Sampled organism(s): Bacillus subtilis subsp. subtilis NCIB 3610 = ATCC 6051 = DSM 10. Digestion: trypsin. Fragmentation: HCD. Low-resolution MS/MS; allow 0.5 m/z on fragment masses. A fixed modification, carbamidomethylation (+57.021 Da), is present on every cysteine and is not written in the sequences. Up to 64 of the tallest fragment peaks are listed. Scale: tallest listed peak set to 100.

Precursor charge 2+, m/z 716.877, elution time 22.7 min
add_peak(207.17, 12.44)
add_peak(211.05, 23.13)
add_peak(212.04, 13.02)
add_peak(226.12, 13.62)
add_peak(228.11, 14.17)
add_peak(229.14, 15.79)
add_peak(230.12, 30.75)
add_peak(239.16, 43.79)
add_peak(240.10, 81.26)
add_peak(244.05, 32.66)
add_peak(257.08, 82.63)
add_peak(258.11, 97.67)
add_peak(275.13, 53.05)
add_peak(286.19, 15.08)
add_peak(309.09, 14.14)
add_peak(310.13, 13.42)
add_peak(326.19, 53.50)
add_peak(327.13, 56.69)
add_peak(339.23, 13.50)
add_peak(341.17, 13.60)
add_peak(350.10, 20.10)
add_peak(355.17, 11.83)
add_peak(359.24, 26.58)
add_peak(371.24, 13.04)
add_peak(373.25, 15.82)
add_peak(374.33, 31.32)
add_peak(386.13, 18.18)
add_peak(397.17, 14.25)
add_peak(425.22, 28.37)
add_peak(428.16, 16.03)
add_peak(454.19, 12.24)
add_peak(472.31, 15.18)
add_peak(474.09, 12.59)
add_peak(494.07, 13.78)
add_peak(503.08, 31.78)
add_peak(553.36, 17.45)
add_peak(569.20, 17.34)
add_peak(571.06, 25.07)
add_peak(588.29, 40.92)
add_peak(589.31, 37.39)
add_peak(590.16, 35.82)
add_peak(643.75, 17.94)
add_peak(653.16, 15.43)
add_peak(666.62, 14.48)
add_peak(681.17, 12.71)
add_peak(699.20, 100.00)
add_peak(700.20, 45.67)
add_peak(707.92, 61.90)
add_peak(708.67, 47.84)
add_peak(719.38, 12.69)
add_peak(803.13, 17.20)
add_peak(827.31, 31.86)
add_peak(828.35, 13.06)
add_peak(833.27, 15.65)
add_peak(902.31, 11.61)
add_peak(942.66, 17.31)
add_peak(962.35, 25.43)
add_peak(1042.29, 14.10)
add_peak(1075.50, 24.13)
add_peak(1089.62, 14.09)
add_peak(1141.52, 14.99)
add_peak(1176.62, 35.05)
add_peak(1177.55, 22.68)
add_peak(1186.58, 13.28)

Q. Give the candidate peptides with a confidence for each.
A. {"QQSFDKPVEVQK": 0.99}

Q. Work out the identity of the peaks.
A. [(275.13, "y2+"), (374.33, "y3+"), (503.08, "y4+"), (699.20, "y6+"), (350.10, "y6++"), (827.31, "y7+"), (942.66, "y8+"), (1089.62, "y9+"), (1176.62, "y10+"), (257.08, "b2+"), (239.16, "b2-H2O+"), (240.10, "b2-NH3+"), (326.19, "b3-H2O+"), (327.13, "b3-NH3+"), (474.09, "b4-NH3+"), (588.29, "b5-H2O+"), (1141.52, "b10-NH3+"), (229.14, "a2+"), (707.92, "precursor-H2O++"), (708.67, "precursor-NH3++"), (700.20, "y6+ 13C"), (828.35, "y7+ 13C"), (1177.55, "y10+ 13C")]

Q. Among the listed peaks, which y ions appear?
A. y2, y3, y4, y6, y7, y8, y9 and y10.

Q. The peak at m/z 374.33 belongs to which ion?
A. At m/z 374.33: y3+, corresponding to the last 3 residues (VQK), charge 1+.

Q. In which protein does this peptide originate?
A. Dihydrolipoyllysine-residue succinyltransferase component of 2-oxoglutarate dehydrogenase complex (odhB, P16263), residues 180 to 191.

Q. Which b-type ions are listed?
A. b2.